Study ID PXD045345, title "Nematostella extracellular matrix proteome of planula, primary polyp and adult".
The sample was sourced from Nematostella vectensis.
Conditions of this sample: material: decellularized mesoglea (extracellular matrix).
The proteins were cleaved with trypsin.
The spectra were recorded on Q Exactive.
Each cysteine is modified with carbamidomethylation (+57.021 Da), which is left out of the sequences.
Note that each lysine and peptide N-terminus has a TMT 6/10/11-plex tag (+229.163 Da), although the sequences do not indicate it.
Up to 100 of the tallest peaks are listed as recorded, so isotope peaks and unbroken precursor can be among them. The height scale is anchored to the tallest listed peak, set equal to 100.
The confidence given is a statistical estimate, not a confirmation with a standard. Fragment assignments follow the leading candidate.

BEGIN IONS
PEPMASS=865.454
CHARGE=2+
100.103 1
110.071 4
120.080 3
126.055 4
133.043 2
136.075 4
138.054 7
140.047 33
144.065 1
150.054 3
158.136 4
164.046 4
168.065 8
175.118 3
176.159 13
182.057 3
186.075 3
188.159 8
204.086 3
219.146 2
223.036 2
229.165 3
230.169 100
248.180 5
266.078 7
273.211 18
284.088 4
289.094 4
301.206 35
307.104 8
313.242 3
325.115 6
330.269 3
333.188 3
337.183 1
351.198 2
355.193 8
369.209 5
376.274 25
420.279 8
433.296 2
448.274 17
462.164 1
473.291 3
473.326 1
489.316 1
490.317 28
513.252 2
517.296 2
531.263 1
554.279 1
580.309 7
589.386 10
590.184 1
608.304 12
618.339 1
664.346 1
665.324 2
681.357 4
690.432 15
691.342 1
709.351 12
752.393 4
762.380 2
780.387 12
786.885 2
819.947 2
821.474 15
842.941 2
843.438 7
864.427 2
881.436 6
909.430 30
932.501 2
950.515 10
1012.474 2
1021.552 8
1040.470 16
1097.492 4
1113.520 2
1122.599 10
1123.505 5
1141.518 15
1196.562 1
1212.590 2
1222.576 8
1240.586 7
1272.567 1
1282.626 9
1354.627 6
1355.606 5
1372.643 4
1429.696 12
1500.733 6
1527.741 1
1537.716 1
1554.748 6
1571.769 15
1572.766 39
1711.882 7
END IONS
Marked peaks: 376.274 -> y1 +K, 490.317 -> y2 +N, 589.386 -> y3 +V, 690.432 -> y4 +T, 821.474 -> y5 +M, 950.515 -> y6 +E, 1021.552 -> y7 +A, 1122.599 -> y8 +T, 1282.626 -> y9 +C, 1429.696 -> y10 +F, 301.206 -> b1 +A, 448.274 -> b2 +F, 608.304 -> b3 +C, 709.351 -> b4 +T, 780.387 -> b5 +A, 909.430 -> b6 +E, 1040.470 -> b7 +M, 1141.518 -> b8 +T, 1240.586 -> b9 +V, 1354.627 -> b10 +N, 473.291 -> y2-NH3, 932.501 -> y6-H2O, 691.342 -> b4-H2O, 762.380 -> b5-H2O, 1123.505 -> b8-H2O, 1222.576 -> b9-H2O, 273.211 -> a1, 420.279 -> a2, 580.309 -> a3, 681.357 -> a4, 752.393 -> a5, 881.436 -> a6, 1012.474 -> a7, 1113.520 -> a8, 1212.590 -> a9, 462.164 -> int(CTAE), 120.080 -> immonium F, 133.043 -> immonium C(cam), 230.169 -> whole tag
Likeliest peptide: AFCTAEMTVNK [confident]
PTMs: only the fixed ones; Matched intensity: 62%; Protein's organism: Nematostella vectensis; Residues the ladder does not order: none